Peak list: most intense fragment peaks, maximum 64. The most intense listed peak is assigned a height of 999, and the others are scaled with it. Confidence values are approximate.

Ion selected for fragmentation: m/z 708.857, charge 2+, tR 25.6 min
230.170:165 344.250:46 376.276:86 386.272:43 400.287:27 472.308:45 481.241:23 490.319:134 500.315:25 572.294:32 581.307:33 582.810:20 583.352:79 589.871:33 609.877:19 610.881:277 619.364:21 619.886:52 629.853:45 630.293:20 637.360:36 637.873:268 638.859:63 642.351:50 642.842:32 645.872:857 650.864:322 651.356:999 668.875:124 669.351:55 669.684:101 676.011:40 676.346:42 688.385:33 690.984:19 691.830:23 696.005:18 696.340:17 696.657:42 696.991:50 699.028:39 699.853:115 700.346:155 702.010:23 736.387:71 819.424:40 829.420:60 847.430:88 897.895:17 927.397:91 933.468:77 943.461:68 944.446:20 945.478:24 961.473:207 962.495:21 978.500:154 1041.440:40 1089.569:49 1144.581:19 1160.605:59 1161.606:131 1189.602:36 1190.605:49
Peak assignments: 230.170 is whole tag | 700.346 is parent-NH3++ | 490.319 is y(2) | 699.853 is parent-H2O++ | 927.397 is b(5) | 376.276 is y(1) | 933.468 is y(6)-H3PO4 | 943.461 is b(6)-H3PO4 | 829.420 is b(5)-H3PO4 | 472.308 is y(2)-H2O | 386.272 is b(1) | 1041.440 is b(6) | 819.424 is y(5)-H3PO4 | 688.385 is y(4)-H3PO4 | 500.315 is b(2) | 619.364 is y(3)
Matches:
1. (tmt)-RNMS(ph)ENK(tmt) (0.70)
Measured neutral mass: 1415.699 Da

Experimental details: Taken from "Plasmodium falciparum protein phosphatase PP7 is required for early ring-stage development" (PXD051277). The sample was prepared from Plasmodium falciparum 3D7. Sample conditions: strain: 3D7 DiCre PP7-HA:loxP; material: schizonts (saponin-lysed parasite pellet); medium: RPMI 1640 with Albumax II in human erythrocytes; extract: SMOAC phosphopeptide enrichment, basic reversed-phase fractionation; tmt channels: vehicle (DMSO) vs rapamycin-induced PP7 disruption, 5 each; fraction: fraction 4. The peptides come from proteins digested with trypsin. Fragment spectra were generated by CID and measured on Orbitrap Eclipse.